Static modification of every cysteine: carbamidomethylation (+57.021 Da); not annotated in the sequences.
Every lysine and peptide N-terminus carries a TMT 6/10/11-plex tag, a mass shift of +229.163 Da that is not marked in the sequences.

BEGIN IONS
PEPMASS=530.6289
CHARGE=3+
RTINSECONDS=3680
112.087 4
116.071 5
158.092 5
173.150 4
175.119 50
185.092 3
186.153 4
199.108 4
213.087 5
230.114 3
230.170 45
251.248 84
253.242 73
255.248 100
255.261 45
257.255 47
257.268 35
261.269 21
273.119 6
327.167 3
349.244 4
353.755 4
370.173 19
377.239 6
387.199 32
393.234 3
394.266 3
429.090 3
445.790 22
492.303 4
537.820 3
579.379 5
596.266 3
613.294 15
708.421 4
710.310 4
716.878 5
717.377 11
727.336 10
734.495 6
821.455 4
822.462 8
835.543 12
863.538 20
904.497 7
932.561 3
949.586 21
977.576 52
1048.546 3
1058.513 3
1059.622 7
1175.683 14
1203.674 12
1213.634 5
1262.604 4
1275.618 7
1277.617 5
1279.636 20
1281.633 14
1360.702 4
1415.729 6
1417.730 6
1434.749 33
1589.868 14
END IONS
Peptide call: FKENPEPDR - 0.99
Modified residues: only the fixed ones; Elemental formula: C65[13C]8H114N16[15N]2O21; Cleavages seen: 7 of 8; Species: Cyprinodon variegatus; Neutral mass: 1588.865 Da; Residues the ladder does not order: P7-D8
Matched peaks:
112.09: immonium R-NH3
158.09: y1-NH3
175.12: y1
230.17: cleaved tag
273.12: y2-NH3
349.24: a1
370.17: y3-NH3
377.24: b1
387.20: y3
537.82: b5²⁺
596.27: y5-NH3
613.29: y5
710.31: y6-NH3
727.34: y6
734.50: b2
835.54: a3
863.54: b3
949.59: a4
977.58: b4
1175.68: a6
1203.67: b6
1213.63: y8
1589.87: parent

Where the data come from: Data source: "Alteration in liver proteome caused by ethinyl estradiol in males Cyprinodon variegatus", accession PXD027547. This sample is of Cyprinodon variegatus origin. Experimental condition: run type: fraction series; material: liver; sex: male; TMT mix: 5 ethinyl estradiol 100 ng/L pools and 5 solvent control (DMSO) pools; time: 7 days exposure. enzyme=trypsin. MS used: LTQ Orbitrap Elite.